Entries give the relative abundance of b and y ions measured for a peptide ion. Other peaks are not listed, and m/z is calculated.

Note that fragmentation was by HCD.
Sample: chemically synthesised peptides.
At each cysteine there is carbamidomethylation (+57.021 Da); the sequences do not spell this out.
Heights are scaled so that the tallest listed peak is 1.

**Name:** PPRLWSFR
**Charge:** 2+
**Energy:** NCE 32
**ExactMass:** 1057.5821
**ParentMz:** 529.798
# Ion m/z	Relative intensity	Ion
175.119	1.00	y1
481.272	0.95	y7(2+)
708.383	0.67	y5
432.746	0.57	y6(2+)
884.478	0.46	b7
595.299	0.24	y4
351.214	0.16	b3
737.409	0.13	b6
650.377	0.10	b5
409.219	0.09	y3
961.537	0.08	y7
464.298	0.07	b4
369.208	0.07	b6(2+)
195.113	0.07	b2
322.187	0.07	y2
864.484	0.06	y6

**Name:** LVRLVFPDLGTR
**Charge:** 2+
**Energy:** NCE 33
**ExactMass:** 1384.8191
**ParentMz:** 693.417
# Ion m/z	Relative intensity	Ion
446.272	1.00	y4
940.561	0.86	b8
175.119	0.61	y1
658.352	0.15	y6
369.261	0.15	b3
213.160	0.14	b2
904.489	0.13	y8
805.420	0.13	y7
728.482	0.10	b6

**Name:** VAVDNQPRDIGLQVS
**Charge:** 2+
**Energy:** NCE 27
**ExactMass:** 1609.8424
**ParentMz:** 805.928
# Ion m/z	Relative intensity	Ion
703.873	1.00	b13(2+)
984.547	0.42	y9
1278.680	0.42	b12
753.407	0.27	b14(2+)
1108.575	0.23	b10
639.844	0.23	b12(2+)
171.113	0.23	b2
627.310	0.20	b6
583.302	0.18	b11(2+)
333.177	0.17	y3
1406.739	0.15	b13
205.118	0.14	y2
1165.596	0.12	b11
1341.676	0.10	y12
554.791	0.09	b10(2+)
270.181	0.08	b3
385.208	0.08	b4
995.490	0.08	b9
1226.649	0.06	y11
499.251	0.06	b5
1112.606	0.05	y10
880.464	0.04	b8
106.050	0.04	y1
498.249	0.04	b9(2+)
720.876	0.03	y13(2+)
503.282	0.03	y5
1440.744	0.03	y13
887.495	0.02	y8
731.393	0.02	y7
446.261	0.02	y4
616.366	0.02	y6
724.362	0.01	b7
756.394	0.01	y14(2+)
671.341	0.01	y12(2+)
613.828	0.01	y11(2+)

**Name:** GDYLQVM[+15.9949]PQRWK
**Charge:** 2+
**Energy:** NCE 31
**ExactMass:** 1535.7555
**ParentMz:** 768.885
# Ion m/z	Relative intensity	Ion
714.405	1.00	y5
336.119	0.80	b3
861.440	0.53	y6
960.508	0.46	y7
1088.567	0.34	y8
449.203	0.28	b4
682.861	0.26	y10(2+)
601.329	0.18	y9(2+)
577.262	0.14	b5
676.330	0.14	b6
489.293	0.12	y3
544.787	0.11	y8(2+)
333.192	0.11	y2
147.113	0.07	y1
823.365	0.07	b7
1204.578	0.06	b10
1201.651	0.06	y9
480.758	0.02	y7(2+)
617.352	0.02	y4
1390.657	0.02	b11
173.056	0.02	b2
602.793	0.01	b10(2+)

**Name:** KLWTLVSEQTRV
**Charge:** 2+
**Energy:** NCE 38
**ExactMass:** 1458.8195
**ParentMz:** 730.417
# Ion m/z	Relative intensity	Ion
1218.648	1.00	y10
1032.568	0.91	y9
719.368	0.75	y6
818.437	0.69	y7
931.521	0.55	y8
1331.732	0.36	y11
503.294	0.16	y4
428.266	0.14	b3
242.186	0.14	b2
632.336	0.09	y5
375.235	0.06	y3
642.397	0.05	b5
529.313	0.05	b4
274.187	0.04	y2
118.086	0.02	y1

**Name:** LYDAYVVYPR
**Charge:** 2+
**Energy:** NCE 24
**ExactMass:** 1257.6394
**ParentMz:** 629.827
# Ion m/z	Relative intensity	Ion
982.499	1.00	y8
633.372	0.63	y5
796.435	0.55	y6
534.303	0.53	y4
435.235	0.43	y3
392.182	0.38	b3
277.155	0.35	b2
867.472	0.27	y7
463.219	0.25	b4
272.172	0.19	y2
626.282	0.13	b5
725.350	0.11	b6
1145.563	0.11	y9
824.419	0.06	b7
573.285	0.03	y9(2+)
175.119	0.02	y1
987.482	0.02	b8
398.721	0.01	y6(2+)
491.753	0.01	y8(2+)
1084.535	0.01	b9
434.240	0.01	y7(2+)
317.190	0.01	y5(2+)

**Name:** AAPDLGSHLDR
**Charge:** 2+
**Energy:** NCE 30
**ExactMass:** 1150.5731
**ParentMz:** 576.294
# Ion m/z	Relative intensity	Ion
505.257	1.00	y9(2+)
684.342	0.17	y6
797.426	0.12	y7
1009.506	0.11	y9
399.217	0.10	y7(2+)
912.453	0.10	y8
175.119	0.06	y1
540.775	0.05	y10(2+)
627.321	0.04	y5
143.081	0.04	b2
456.730	0.03	y8(2+)
540.289	0.03	y4
403.230	0.02	y3
290.146	0.01	y2
468.245	0.01	b5
355.161	0.01	b4
342.675	0.01	y6(2+)
977.469	0.01	b10

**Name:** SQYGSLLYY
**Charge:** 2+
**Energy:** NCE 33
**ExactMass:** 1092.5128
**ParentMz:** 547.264
# Ion m/z	Relative intensity	Ion
182.081	1.00	y1
636.299	0.41	b6
458.229	0.30	y3
216.098	0.23	b2
749.383	0.23	b7
345.145	0.12	y2
912.446	0.06	b8

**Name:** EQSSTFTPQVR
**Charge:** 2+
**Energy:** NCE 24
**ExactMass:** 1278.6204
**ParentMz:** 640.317
# Ion m/z	Relative intensity	Ion
499.299	1.00	y4
600.346	0.62	y5
747.415	0.59	y6
1022.527	0.59	y9
848.462	0.33	y7
258.108	0.30	b2
935.495	0.22	y8
175.119	0.08	y1
345.140	0.06	b3
274.187	0.03	y2
781.336	0.03	b7
511.767	0.02	y9(2+)
533.220	0.02	b5
402.246	0.02	y3
575.796	0.02	y10(2+)
432.173	0.02	b4
680.289	0.02	b6
424.735	0.02	y7(2+)
468.251	0.02	y8(2+)
374.211	0.01	y6(2+)
1105.516	0.01	b10
1150.585	0.01	y10

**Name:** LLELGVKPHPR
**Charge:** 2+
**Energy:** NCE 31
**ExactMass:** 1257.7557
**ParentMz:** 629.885
# Ion m/z	Relative intensity	Ion
227.175	1.00	b2
790.468	0.88	y7
506.283	0.70	y4
516.801	0.43	y9(2+)
452.280	0.43	y8(2+)
634.378	0.42	y5
903.552	0.40	y8
573.343	0.39	y10(2+)
356.218	0.39	b3
175.119	0.31	y1
272.172	0.21	y2
733.447	0.18	y6
395.738	0.12	y7(2+)
625.392	0.10	b6
317.693	0.06	y5(2+)
526.324	0.05	b5
987.599	0.05	b9
469.302	0.05	b4
367.227	0.03	y6(2+)

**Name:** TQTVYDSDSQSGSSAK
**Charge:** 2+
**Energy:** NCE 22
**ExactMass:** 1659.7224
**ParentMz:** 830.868
# Ion m/z	Relative intensity	Ion
1231.507	1.00	y12
1431.623	0.64	y14
230.114	0.58	b2
1068.444	0.45	y11
430.230	0.29	b4
331.161	0.28	b3
1330.576	0.26	y13
953.417	0.23	y10
716.315	0.12	y14(2+)
593.293	0.12	b5
536.267	0.11	y6
751.358	0.11	y8
708.320	0.10	b6
866.385	0.10	y9
449.235	0.06	y5
305.182	0.05	y3
910.379	0.05	b8
616.257	0.04	y12(2+)
664.326	0.04	y7
1125.469	0.04	b10
780.345	0.04	y15(2+)
218.150	0.03	y2
147.113	0.03	y1
392.214	0.03	y4
795.352	0.03	b7
1356.555	0.02	b13
1212.501	0.02	b11
997.411	0.02	b9
1514.624	0.02	b15
1443.587	0.01	b14

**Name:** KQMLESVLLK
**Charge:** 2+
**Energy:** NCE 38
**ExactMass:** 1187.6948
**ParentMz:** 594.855
# Ion m/z	Relative intensity	Ion
147.113	1.00	y1
260.197	0.29	y2
932.549	0.26	y8
816.428	0.26	b7
373.281	0.22	y3
801.508	0.16	y7
559.381	0.15	y5
257.161	0.15	b2
929.512	0.13	b8
1060.607	0.10	y9
688.424	0.09	y6
717.360	0.09	b6
630.328	0.08	b5
472.349	0.08	y4